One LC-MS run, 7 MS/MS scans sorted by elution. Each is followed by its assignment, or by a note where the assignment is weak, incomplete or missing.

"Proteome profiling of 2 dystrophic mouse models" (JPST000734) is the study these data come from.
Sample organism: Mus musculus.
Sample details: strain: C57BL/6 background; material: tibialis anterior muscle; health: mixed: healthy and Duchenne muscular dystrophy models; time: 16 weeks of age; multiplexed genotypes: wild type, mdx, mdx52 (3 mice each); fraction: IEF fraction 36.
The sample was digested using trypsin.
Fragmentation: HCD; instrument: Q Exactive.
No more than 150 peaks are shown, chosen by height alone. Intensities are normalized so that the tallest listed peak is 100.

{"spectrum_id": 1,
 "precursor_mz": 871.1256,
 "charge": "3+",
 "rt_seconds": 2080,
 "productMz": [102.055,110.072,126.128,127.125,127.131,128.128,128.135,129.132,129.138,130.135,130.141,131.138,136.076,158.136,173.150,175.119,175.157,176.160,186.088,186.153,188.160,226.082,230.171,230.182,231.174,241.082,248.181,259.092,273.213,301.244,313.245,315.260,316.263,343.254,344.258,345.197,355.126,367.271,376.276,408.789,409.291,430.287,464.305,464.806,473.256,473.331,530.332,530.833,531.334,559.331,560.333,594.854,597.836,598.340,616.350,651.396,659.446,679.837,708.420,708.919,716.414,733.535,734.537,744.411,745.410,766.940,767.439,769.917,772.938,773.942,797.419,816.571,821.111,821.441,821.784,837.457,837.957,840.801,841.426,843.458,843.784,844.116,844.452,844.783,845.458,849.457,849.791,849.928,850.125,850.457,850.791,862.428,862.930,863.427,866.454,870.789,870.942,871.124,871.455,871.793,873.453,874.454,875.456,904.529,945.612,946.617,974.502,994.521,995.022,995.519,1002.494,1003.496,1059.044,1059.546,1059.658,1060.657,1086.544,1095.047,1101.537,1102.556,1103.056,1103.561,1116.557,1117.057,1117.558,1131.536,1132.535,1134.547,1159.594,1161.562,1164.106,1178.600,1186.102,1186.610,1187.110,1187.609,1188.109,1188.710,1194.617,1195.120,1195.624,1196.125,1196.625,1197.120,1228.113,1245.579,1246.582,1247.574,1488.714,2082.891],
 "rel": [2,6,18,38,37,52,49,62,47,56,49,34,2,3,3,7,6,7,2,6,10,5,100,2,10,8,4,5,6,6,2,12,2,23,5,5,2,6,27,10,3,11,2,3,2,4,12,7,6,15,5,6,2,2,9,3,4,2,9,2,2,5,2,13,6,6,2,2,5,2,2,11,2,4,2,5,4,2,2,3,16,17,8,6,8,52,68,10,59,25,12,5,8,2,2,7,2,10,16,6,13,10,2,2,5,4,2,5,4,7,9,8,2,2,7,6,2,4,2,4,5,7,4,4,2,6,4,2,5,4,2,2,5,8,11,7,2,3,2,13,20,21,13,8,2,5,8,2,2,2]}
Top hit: (tmt)-LSEGQEEENLENEM(ox)K(tmt)K(tmt) with an M+1 precursor
Confidence: firm, 99%
Cleavages seen: 11 of 15 | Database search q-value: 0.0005 | Protein's organism: Mus musculus | Observed mass: 2610.355 Da (M+1 peak)
Peak assignments: 230.171: tag ion | 849.791: parent-CH4SO+++ iso1 | 129.132: reporter ion | 850.125: parent-CH4SO+++ iso2 | 130.135: reporter ion | 128.128: reporter ion | 849.457: parent-CH4SO+++ | 130.141: reporter ion | 128.135: reporter ion | 129.138: reporter ion | 127.125: reporter ion | 127.131: reporter ion | 131.138: reporter ion | 376.276: y1 | 850.457: parent-CH4SO+++ iso3 | 343.254: b1 | 126.128: reporter ion | 871.455: parent+++ iso2 | 559.331: b3 | 873.453: b6 | 744.411: b5 | 315.260: a1 | 816.571: y3-CH4SO | 430.287: b2 | 871.124: parent+++ iso1 | 231.174: tag ion iso1 | 874.454: b6 iso1 | 616.350: b4 | 1002.494: b7 | 845.458: a6 | 1003.496: b7 iso1 | 1246.582: b9 iso1 | 1059.658: y5-CH4SO | 870.789: parent+++ | 745.410: b5 iso1 | 1131.536: b8 | 1060.657: y5-CH4SO iso1 | 871.793: parent+++ iso3 | 367.271: y2++ | 945.612: y4-CH4SO | 733.535: y2 | 560.333: b3 iso1 | 344.258: b1 iso1 | 1245.579: b9 | 1132.535: b8 iso1 | 946.617: y4-CH4SO iso1 | 102.055: immonium E | 974.502: a7 | 716.414: a5 | 598.340: b4-H2O | 734.537: y2 iso1 | 316.263: a1 iso1 | 875.456: b6 iso2

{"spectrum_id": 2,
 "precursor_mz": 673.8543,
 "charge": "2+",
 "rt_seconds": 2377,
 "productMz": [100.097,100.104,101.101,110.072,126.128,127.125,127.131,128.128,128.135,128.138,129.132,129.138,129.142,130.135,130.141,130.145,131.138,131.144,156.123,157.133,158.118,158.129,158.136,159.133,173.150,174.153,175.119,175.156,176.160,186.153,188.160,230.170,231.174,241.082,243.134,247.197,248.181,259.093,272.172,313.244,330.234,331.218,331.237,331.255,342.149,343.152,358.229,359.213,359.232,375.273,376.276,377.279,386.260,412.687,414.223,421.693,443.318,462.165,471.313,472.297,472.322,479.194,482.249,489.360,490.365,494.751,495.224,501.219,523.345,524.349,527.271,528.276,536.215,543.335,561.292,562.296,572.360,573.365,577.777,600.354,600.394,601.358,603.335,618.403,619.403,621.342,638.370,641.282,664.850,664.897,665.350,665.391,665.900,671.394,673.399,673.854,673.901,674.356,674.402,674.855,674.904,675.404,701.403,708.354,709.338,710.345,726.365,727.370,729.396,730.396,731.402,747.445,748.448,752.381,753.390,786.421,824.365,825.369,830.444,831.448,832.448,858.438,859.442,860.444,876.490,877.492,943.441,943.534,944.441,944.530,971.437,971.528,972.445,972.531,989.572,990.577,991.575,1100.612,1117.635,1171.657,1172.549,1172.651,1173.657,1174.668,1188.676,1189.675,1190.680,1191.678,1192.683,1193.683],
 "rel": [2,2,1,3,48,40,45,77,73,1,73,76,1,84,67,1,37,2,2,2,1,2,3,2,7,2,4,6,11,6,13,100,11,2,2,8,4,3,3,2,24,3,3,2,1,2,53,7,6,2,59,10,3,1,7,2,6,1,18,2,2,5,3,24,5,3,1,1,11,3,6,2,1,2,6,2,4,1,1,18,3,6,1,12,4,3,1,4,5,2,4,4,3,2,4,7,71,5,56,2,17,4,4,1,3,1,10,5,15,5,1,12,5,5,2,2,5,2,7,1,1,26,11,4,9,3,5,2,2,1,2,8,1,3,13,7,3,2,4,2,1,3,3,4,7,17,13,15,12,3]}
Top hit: (tmt)-EIAQDFK(tmt) and a calcium ion in place of two protons (+37.947 Da), position not fixed by the fragments
Confidence: tentative, 40%
Observed mass: 1345.694 Da
Peak assignments: 230.170: tag ion | 130.135: reporter ion | 128.128: reporter ion | 129.138: reporter ion | 128.135: reporter ion | 129.132: reporter ion | 130.141: reporter ion | 376.276: y1 | 126.128: reporter ion | 127.131: reporter ion | 127.125: reporter ion | 131.138: reporter ion | 523.345: y2 | 231.174: tag ion iso1 | 377.279: y1 iso1 | 673.854: parent++ | 359.213: b1 | 664.850: parent-H2O++ | 824.365: b5 | 674.356: parent++ iso1 | 943.441: a6 | 665.350: parent-H2O++ iso1 | 524.349: y2 iso1 | 494.751: y6++ | 331.218: a1 | 131.144: reporter ion | 472.297: b2 | 671.394: b4 | 825.369: b5 iso1 | 944.441: a6 iso1 | 543.335: b3 | 674.855: parent++ iso2 | 971.437: b6 | 130.145: reporter ion | 128.138: reporter ion | 129.142: reporter ion | 972.445: b6 iso1

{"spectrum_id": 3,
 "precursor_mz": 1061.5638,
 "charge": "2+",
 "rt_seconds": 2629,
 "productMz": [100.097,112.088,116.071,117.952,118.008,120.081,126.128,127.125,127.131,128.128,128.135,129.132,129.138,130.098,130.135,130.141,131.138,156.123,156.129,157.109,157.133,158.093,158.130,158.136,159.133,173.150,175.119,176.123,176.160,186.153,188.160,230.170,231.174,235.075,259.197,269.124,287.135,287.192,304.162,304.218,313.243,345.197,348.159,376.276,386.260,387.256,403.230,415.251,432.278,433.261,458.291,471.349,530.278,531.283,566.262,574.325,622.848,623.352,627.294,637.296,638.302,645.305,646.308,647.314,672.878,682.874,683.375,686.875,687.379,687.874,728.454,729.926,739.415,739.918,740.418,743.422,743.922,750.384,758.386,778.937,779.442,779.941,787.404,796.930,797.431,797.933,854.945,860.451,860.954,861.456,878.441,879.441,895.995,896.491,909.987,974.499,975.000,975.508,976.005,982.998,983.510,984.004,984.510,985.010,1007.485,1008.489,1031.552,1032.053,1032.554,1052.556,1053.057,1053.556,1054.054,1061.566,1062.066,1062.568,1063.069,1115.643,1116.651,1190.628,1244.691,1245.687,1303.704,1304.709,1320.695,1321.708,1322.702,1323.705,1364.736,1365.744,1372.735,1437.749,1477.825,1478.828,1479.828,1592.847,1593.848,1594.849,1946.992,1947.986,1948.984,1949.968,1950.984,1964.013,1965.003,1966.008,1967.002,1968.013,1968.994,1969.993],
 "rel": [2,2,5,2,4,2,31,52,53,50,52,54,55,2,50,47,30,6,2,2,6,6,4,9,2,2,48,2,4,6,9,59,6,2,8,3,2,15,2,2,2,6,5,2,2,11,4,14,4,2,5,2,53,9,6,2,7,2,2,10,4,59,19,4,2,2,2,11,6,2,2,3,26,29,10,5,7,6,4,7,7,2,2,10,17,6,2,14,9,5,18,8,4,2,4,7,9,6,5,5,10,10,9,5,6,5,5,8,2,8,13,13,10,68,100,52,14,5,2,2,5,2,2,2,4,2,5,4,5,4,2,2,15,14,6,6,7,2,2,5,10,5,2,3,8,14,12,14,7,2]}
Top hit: (tmt)-GQDDLK(tmt)EQLAM(diox)VER
Confidence: good, 90%
Cleavages seen: 13 of 13 | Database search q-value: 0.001 | Protein's organism: Mus musculus | Observed mass: 2121.113 Da
Peak assignments: 1062.066: parent++ iso1 | 1061.566: parent++ | 230.170: tag ion | 645.305: b4 | 129.138: reporter ion | 129.132: reporter ion | 127.131: reporter ion | 530.278: b3 | 1062.568: parent++ iso2 | 127.125: reporter ion | 128.135: reporter ion | 128.128: reporter ion | 130.135: reporter ion | 175.119: y1 | 130.141: reporter ion | 126.128: reporter ion | 131.138: reporter ion | 739.918: y10++ iso1 | 739.415: y10++ | 646.308: b4 iso1 | 878.441: y7 | 797.431: y11++ iso1 | 1477.825: y10 | 287.192: b1 | 860.451: b11++ | 415.251: b2 | 1478.828: y10 iso1 | 1063.069: parent++ iso3 | 1053.556: parent-NH3++ iso1 | 1053.057: parent-NH3++ | 686.875: b8++ | 387.256: a2 | 740.418: y10++ iso2 | 1054.054: parent-NH3++ iso2 | 637.296: y5 | 1948.984: b13 iso1 | 796.930: y11++ | 860.954: b11++ iso1 | 531.283: b3 iso1 | 975.000: b13++ iso1 | 879.441: y7 iso1 | 1052.556: parent-H2O++ | 259.197: a1 | 743.922: b9++ iso1 | 974.499: b13++ | 778.937: b10++ | 1593.848: y11 iso1 | 779.442: b10++ iso1 | 622.848: b7++ | 750.384: y6 | 566.262: y4 | 975.508: b13++ iso2 | 797.933: y11++ iso2 | 687.379: b8++ iso1 | 1007.485: y8 | 1592.847: y11 | 1479.828: y10 iso2 | 158.093: y1-NH3 | 231.174: tag ion iso1 | 743.422: b9++ | 1008.489: y8 iso1 | 1244.691: b7 | 861.456: b11++ iso2 | 976.005: b13++ iso3 | 1947.986: b13 | 348.159: internal LAM(diox) | 1364.736: y9 | 1115.643: b6 | 1365.744: y9 iso1 | 758.386: b5 | 403.230: y3 | 638.302: y5 iso1 | 909.987: b12++ | 647.314: b4 iso2 | 779.941: b10++ iso2 | 1372.735: b8 | 623.352: b7++ iso1 | 304.162: y2 | 728.454: internal LK(tmt)EQ | 1116.651: b6 iso1 | 683.375: y9++ iso1 | 687.874: b8++ iso2 | 682.874: y9++ | 112.088: immonium R-NH3 | 471.349: internal LK(tmt) | 287.135: y2-NH3 | 157.109: y1-H2O | 1594.849: y11 iso2 | 627.294: b4-H2O | 235.075: internal AM(diox) | 176.123: y1 iso1 | 1245.687: b7 iso1

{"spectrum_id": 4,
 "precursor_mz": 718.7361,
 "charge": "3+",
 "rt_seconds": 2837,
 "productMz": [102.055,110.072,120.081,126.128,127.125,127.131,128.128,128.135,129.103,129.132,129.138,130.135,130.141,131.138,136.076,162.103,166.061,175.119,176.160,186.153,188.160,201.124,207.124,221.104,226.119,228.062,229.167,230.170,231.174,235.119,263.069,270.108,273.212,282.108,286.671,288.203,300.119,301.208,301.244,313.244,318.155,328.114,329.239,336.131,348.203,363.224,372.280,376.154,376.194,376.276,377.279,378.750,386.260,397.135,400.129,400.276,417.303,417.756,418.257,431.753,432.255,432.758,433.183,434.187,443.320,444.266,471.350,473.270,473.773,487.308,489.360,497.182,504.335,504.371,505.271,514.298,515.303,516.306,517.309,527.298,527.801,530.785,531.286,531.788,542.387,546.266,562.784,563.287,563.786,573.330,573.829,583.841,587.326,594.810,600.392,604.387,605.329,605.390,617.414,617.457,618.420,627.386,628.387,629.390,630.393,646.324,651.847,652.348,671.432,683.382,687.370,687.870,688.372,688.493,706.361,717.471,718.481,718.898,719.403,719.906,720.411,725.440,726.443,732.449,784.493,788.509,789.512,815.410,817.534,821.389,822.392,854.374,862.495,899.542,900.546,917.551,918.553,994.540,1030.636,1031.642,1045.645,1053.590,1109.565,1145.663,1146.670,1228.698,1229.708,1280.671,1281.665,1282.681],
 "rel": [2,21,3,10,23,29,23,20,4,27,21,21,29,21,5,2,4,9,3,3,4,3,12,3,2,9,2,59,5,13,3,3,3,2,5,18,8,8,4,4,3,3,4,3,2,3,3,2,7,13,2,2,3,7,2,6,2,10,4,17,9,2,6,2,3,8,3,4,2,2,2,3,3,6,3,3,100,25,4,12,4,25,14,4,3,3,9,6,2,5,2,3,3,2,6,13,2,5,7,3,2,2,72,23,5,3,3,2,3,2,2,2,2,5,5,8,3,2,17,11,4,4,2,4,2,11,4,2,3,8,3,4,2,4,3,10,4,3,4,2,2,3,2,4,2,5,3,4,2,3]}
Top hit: (tmt)-AVDIPHM(ox)DIEALK(succ)K(tmt)
Confidence: fair, 75%
Observed mass: 2153.186 Da
Peak assignments: 515.303: b3 | 628.387: b4 | 230.170: tag ion | 130.141: reporter ion | 127.131: reporter ion | 129.132: reporter ion | 516.306: b3 iso1 | 128.128: reporter ion | 629.390: b4 iso1 | 127.125: reporter ion | 110.072: immonium H | 130.135: reporter ion | 129.138: reporter ion | 131.138: reporter ion | 128.135: reporter ion | 431.753: b6++ | 235.119: internal PH | 376.276: y1 | 604.387: y2 | 207.124: internal PH-CO | 788.509: y4 | 917.551: y5 | 126.128: reporter ion | 562.784: b8++ | 432.255: b6++ iso1 | 301.208: b1 | 563.287: b8++ iso1 | 400.276: b2 | 600.392: a4 | 573.330: y7++ | 630.393: b4 iso2 | 605.390: y2 iso1 | 231.174: tag ion iso1 | 1228.698: y8-CH4SO | 517.309: b3 iso2 | 918.553: y5 iso1 | 789.512: y4 iso1 | 725.440: b5 | 899.542: y5-H2O | 1145.663: y7 | 1030.636: y6 | 497.182: internal PHM(ox)D | 273.212: a1 | 505.271: b7++ | 1229.708: y8-CH4SO iso1 | 263.069: internal M(ox)D | 372.280: a2 | 900.546: y5-H2O iso1 | 432.758: b6++ iso2 | 487.308: a3 | 1146.670: y7 iso1 | 563.786: b8++ iso2 | 573.829: y7++ iso1 | 726.443: b5 iso1 | 1031.642: y6 iso1 | 102.055: immonium E | 862.495: b6 | 348.203: internal IPH | 377.279: y1 iso1 | 400.129: internal HM(ox)D | 376.154: internal M(ox)DI

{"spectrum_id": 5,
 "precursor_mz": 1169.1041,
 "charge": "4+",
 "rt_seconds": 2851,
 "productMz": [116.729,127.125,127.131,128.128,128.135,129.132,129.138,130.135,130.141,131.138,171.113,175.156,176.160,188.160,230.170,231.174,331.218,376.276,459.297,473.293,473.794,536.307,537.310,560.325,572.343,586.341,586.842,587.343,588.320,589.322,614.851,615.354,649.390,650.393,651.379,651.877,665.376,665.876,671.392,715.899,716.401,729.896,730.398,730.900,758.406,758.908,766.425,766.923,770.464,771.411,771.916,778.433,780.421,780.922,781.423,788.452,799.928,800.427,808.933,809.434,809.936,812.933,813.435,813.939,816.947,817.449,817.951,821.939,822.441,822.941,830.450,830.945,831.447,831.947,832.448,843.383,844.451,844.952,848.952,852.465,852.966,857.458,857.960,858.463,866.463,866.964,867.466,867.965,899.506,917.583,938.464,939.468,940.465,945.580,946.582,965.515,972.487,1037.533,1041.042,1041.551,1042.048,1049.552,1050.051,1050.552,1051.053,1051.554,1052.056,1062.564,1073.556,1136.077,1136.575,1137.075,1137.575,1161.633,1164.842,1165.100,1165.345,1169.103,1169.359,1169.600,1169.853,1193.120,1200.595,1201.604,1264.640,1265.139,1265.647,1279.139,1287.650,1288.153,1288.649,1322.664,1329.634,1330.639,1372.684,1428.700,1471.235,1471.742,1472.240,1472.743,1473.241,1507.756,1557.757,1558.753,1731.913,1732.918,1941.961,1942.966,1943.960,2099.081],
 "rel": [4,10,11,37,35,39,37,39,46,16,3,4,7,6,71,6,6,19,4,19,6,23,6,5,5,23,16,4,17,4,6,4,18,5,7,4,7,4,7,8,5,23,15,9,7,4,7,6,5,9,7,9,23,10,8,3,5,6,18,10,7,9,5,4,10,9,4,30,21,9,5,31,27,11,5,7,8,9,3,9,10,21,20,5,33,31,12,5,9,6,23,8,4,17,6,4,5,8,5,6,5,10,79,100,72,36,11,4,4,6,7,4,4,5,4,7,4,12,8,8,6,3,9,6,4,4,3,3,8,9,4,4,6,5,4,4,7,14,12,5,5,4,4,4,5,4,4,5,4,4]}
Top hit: (tmt)-TQEK(tmt)PEGTETTAPTTNGSLGDPSK(tmt)EVEYVC(cam)ELC(cam)K(tmt) with an M+1 precursor
Confidence: firm, 99%
Cleavages seen: 24 of 33 | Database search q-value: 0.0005 | Protein's organism: Mus musculus | Observed mass: 4672.387 Da (M+1 peak)
Peak assignments: 1050.552: y13++ iso1 | 1050.051: y13++ | 1051.053: y13++ iso2 | 230.170: tag ion | 130.141: reporter ion | 130.135: reporter ion | 129.132: reporter ion | 128.128: reporter ion | 129.138: reporter ion | 1051.554: y13++ iso3 | 128.135: reporter ion | 866.463: b12++ | 830.945: b11++ | 866.964: b12++ iso1 | 821.939: b11-H2O++ | 831.447: b11++ iso1 | 536.307: y2 | 938.464: y5 | 729.896: b9++ | 586.341: b6++ | 780.421: b10++ | 857.458: b12-H2O++ | 822.441: b11-H2O++ iso1 | 857.960: b12-H2O++ iso1 | 473.293: b4++ | 376.276: y1 | 649.390: y3 | 945.580: b4 | 588.320: b3 | 131.138: reporter ion | 586.842: b6++ iso1 | 730.398: b9++ iso1 | 1471.742: y22++ iso1 | 867.466: b12++ iso2 | 1472.240: y22++ iso2 | 831.947: b11++ iso2 | 127.131: reporter ion | 127.125: reporter ion | 780.922: b10++ iso1 | 899.506: internal PSK(tmt)EVE | 822.941: b11-H2O++ iso2 | 778.433: y4 | 771.411: b10-H2O++ | 1200.595: y7 | 730.900: b9++ iso2 | 1288.153: b21++ iso1 | 1037.533: y6 | 1287.650: b21++ | 781.423: b10++ iso2 | 939.468: y5 iso1 | 671.392: internal PSK(tmt)E | 771.916: b10-H2O++ iso1 | 1136.575: y15++ iso1 | 1471.235: y22++ | 665.376: b8++ | 331.218: b1 | 231.174: tag ion iso1 | 473.794: b4++ iso1 | 946.582: b4 iso1 | 1329.634: y8 | 917.583: a4 | 614.851: b7++ | 1201.604: y7 iso1 | 1041.551: y13-H2O++ iso1 | 1136.077: y15++ | 537.310: y2 iso1 | 770.464: internal PSK(tmt)EV | 1472.743: y22++ iso3 | 650.393: y3 iso1 | 858.463: b12-H2O++ iso2 | 1042.048: y13-H2O++ iso2 | 867.965: b12++ iso3 | 1731.913: b12 | 832.448: b11++ iso3 | 1330.639: y8 iso1 | 1041.042: y13-H2O++ | 560.325: a3 | 1732.918: b12 iso1 | 665.876: b8++ iso1 | 589.322: b3 iso1 | 940.465: y5 iso2 | 1264.640: y18++ | 965.515: b14++ | 1137.075: y15++ iso2 | 1137.575: y15++ iso3 | 615.354: b7++ iso1 | 1265.139: y18++ iso1 | 587.343: b6++ iso2 | 1428.700: y9 | 1288.649: b21++ iso2 | 1557.757: y10 | 2099.081: y13 | 1558.753: y10 iso1 | 1279.139: b21-NH3++ | 1193.120: b19-NH3++ | 171.113: internal LG | 1265.647: y18++ iso2

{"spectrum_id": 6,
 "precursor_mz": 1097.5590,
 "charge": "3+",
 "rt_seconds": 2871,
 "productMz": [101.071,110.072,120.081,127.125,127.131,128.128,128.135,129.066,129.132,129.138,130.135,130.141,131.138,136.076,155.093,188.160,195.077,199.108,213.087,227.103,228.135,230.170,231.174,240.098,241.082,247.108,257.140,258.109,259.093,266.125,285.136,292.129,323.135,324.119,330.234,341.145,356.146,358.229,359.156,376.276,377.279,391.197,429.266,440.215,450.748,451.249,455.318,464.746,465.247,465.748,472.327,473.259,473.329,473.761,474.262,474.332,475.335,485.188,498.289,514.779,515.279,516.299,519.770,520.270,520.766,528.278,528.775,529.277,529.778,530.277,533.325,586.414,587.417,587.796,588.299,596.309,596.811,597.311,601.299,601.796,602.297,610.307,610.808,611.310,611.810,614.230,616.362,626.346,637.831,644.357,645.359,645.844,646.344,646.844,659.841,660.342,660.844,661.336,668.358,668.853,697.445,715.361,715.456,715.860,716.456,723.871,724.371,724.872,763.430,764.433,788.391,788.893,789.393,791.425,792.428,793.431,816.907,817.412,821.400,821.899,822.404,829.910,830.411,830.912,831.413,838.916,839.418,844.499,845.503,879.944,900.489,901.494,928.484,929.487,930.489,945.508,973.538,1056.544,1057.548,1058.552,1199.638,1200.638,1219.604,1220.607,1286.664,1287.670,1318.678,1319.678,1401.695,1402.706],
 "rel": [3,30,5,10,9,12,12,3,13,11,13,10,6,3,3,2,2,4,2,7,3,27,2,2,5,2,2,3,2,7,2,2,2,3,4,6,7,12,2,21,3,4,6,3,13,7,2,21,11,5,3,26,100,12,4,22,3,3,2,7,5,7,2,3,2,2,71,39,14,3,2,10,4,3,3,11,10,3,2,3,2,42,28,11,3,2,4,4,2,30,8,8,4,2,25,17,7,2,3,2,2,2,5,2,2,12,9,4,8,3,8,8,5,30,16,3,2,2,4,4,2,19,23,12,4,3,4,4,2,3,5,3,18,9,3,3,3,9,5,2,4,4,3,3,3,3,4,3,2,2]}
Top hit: (tmt)-QASQFHQYVQETVIDSPEEEELPK(tmt) with an M+1 precursor
Confidence: firm, 99%
Cleavages seen: 21 of 23 | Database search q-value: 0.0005 | Protein's organism: Mus musculus | Observed mass: 3289.655 Da (M+1 peak)
Peak assignments: 473.329: y2 | 528.775: b7++ | 610.307: b8++ | 529.277: b7++ iso1 | 110.072: immonium H | 791.425: b5 | 644.357: b4 | 610.808: b8++ iso1 | 230.170: tag ion | 659.841: b9++ | 830.411: b12-H2O++ iso1 | 474.332: y2 iso1 | 376.276: y1 | 464.746: b6++ | 829.910: b12-H2O++ | 928.484: b6 | 660.342: b9++ iso1 | 792.428: b5 iso1 | 529.778: b7++ iso2 | 129.132: reporter ion | 130.135: reporter ion | 358.229: b1 | 128.128: reporter ion | 723.871: b10++ | 128.135: reporter ion | 830.912: b12-H2O++ iso2 | 611.310: b8++ iso2 | 129.138: reporter ion | 465.247: b6++ iso1 | 127.125: reporter ion | 586.414: y3 | 130.141: reporter ion | 1056.544: b7 | 127.131: reporter ion | 929.487: b6 iso1 | 724.371: b10++ iso1 | 788.893: b11++ iso1 | 788.391: b11++ | 763.430: a5 | 645.359: b4 iso1 | 660.844: b9++ iso2 | 516.299: b3 | 356.146: internal PEE | 266.125: internal HQ | 227.103: internal PE | 429.266: b2 | 341.145: internal QET-H2O | 131.138: reporter ion | 241.082: internal EE-H2O | 120.081: immonium F | 1057.548: b7 iso1 | 900.489: a6 | 465.748: b6++ iso2 | 789.393: b11++ iso2 | 715.456: y4 | 1199.638: y8 | 616.362: a4 | 626.346: b4-H2O | 844.499: y5 | 1200.638: y8 iso1 | 724.872: b10++ iso2 | 839.418: b12++ iso1 | 1318.678: b9 | 330.234: a1 | 391.197: internal QYV | 831.413: b12-H2O++ iso3 | 199.108: internal PE-CO | 587.417: y3 iso1 | 101.071: immonium Q | 475.335: y2 iso2 | 1319.678: b9 iso1 | 258.109: internal QE | 601.796: b8-NH3++ | 793.431: b5 iso2 | 485.188: internal PEEE | 228.135: internal VQ | 377.279: y1 iso1 | 973.538: y6 | 838.916: b12++ | 764.433: a5 iso1 | 1219.604: b8 | 901.494: a6 iso1 | 611.810: b8++ iso3 | 1286.664: y9 | 1220.607: b8 iso1 | 520.270: b7-H2O++ iso1 | 136.076: immonium Y | 930.489: b6 iso2 | 879.944: b13-NH3++ | 1287.670: y9 iso1 | 530.277: b7++ iso3 | 259.093: internal EE | 715.860: b10-NH3++ iso1 | 1401.695: y10 | 519.770: b7-H2O++ | 231.174: tag ion iso1 | 257.140: internal FH-CO | 601.299: b8-H2O++ | 455.318: y2-H2O | 602.297: b8-NH3++ iso1 | 1058.552: b7 iso2 | 715.361: b10-NH3++ | 498.289: b3-H2O | 614.230: internal PEEEE | 240.098: internal QE-H2O | 292.129: internal QY | 359.156: internal QET | 845.503: y5 iso1 | 1402.706: y10 iso1 | 285.136: internal FH | 697.445: y4-H2O | 716.456: y4 iso1

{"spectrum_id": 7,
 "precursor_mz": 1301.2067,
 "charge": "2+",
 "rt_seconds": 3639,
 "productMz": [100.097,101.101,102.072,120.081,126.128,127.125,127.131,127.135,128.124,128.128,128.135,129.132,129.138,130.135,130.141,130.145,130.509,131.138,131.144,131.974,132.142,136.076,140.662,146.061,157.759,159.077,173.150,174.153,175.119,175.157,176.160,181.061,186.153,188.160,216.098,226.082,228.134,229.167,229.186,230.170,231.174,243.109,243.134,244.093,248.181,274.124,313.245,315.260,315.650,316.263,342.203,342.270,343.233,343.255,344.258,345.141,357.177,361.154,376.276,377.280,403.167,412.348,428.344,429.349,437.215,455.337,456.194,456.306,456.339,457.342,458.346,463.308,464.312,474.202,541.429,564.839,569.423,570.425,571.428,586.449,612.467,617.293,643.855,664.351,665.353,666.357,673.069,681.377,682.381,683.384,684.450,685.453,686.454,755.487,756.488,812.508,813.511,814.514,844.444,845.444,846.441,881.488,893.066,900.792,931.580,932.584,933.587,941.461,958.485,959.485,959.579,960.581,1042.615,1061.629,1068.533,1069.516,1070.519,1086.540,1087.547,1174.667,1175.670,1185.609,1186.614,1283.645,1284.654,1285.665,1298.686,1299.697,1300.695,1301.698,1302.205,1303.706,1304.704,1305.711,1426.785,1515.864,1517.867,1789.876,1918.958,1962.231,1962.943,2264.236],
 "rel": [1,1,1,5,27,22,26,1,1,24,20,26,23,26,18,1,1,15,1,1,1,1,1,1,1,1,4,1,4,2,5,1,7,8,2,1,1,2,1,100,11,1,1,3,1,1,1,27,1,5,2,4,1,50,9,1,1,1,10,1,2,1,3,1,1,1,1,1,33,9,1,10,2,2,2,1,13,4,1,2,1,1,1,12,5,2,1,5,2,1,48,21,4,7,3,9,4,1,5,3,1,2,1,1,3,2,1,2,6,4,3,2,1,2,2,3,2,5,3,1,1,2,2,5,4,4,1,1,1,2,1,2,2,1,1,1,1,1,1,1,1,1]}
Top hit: (tmt)-ILLDAGFTNELVQNYW(diox)SK(tmt)
Confidence: good, 90%
Cleavages seen: 16 of 17 | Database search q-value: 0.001 | Protein's organism: Mus musculus | Observed mass: 2600.399 Da
Peak assignments: 230.170: tag ion | 343.255: b1 | 684.450: b4 | 456.339: b2 | 315.260: a1 | 126.128: reporter ion | 127.131: reporter ion | 130.135: reporter ion | 129.132: reporter ion | 128.128: reporter ion | 129.138: reporter ion | 127.125: reporter ion | 685.453: b4 iso1 | 128.135: reporter ion | 130.141: reporter ion | 131.138: reporter ion | 569.423: b3 | 664.351: y3-NH3 | 231.174: tag ion iso1 | 376.276: y1 | 463.308: y2 | 812.508: b6 | 457.342: b2 iso1 | 344.258: b1 iso1 | 755.487: b5 | 958.485: y5 | 1086.540: y6 | 844.444: y4 | 316.263: a1 iso1 | 681.377: y3 | 120.081: immonium F | 665.353: y3-NH3 iso1 | 686.454: b4 iso2 | 570.425: b3 iso1 | 959.485: y5 iso1 | 813.511: b6 iso1 | 959.579: b7 | 756.488: b5 iso1 | 428.344: a2 | 1069.516: y6-NH3 | 1087.547: y6 iso1 | 244.093: internal NE | 931.580: a7 | 845.444: y4 iso1 | 1068.533: y6-H2O | 960.581: b7 iso1 | 1303.706: b10 | 1185.609: y7 | 932.584: a7 iso1 | 1304.704: b10 iso1 | 682.381: y3 iso1 | 216.098: internal TN | 464.312: y2 iso1 | 666.357: y3-NH3 iso2 | 941.461: y5-NH3 | 1070.519: y6-NH3 iso1 | 1186.614: y7 iso1 | 541.429: a3 | 342.203: internal LLD | 1298.686: y8 | 377.280: y1 iso1 | 228.134: internal VQ | 357.177: internal NEL | 136.076: immonium Y | 1515.864: b12 | 933.587: a7 iso2 | 814.514: b6 iso2 | 1175.670: b9 iso1 | 1174.667: b9 | 243.109: internal QN | 846.441: y4 iso2 | 1299.697: y8 iso1 | 345.141: internal TNE | 226.082: internal NE-H2O | 571.428: b3 iso2 | 132.142: reporter ion iso1 | 128.124: reporter ion | 1042.615: b8-H2O | 131.144: reporter ion | 1305.711: b10 iso2 | 1300.695: y8 iso2 | 127.135: reporter ion | 458.346: b2 iso2 | 683.384: y3 iso2 | 429.349: a2 iso1 | 130.145: reporter ion | 243.134: internal EL